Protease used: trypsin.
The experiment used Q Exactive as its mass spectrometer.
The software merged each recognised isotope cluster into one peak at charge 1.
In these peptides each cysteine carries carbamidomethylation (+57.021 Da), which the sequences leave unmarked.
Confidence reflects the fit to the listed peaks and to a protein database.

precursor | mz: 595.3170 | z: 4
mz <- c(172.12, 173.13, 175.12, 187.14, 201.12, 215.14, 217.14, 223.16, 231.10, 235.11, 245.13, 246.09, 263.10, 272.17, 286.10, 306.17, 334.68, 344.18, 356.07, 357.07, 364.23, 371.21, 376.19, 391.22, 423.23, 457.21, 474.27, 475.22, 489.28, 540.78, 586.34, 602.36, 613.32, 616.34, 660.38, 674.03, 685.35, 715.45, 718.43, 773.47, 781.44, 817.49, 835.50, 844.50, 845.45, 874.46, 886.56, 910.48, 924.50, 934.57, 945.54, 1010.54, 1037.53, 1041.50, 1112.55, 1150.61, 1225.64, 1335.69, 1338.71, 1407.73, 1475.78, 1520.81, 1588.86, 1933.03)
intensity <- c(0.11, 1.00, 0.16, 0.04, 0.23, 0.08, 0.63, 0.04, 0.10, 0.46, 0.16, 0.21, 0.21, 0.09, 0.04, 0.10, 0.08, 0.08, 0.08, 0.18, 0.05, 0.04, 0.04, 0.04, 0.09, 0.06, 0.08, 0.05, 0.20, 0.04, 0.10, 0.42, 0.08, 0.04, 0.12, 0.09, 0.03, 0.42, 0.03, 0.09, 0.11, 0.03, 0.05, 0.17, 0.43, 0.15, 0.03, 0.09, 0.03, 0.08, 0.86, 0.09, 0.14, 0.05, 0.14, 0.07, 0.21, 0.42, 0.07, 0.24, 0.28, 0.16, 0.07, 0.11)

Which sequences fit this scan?
SLGTSSGSLIHIIAMELGHDIAR
Reliability: confident
Other contenders: n/a

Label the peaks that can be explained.
173.13 is a2; 175.12 is y1; 201.12 is b2; 306.17 is y5²⁺; 334.68 is y6²⁺; 364.23 is internal-LIH; 391.22 is y7²⁺; 474.27 is y4; 613.32 is y11²⁺; 674.03 is y19³⁺; 781.44 is y7; 910.48 is y8; 1010.54 is y19²⁺; 1041.50 is y9; 1112.55 is y10; 1225.64 is y11; 1338.71 is y12; 1475.78 is y13; 1588.86 is y14; 1933.03 is y18

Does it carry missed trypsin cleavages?
None present.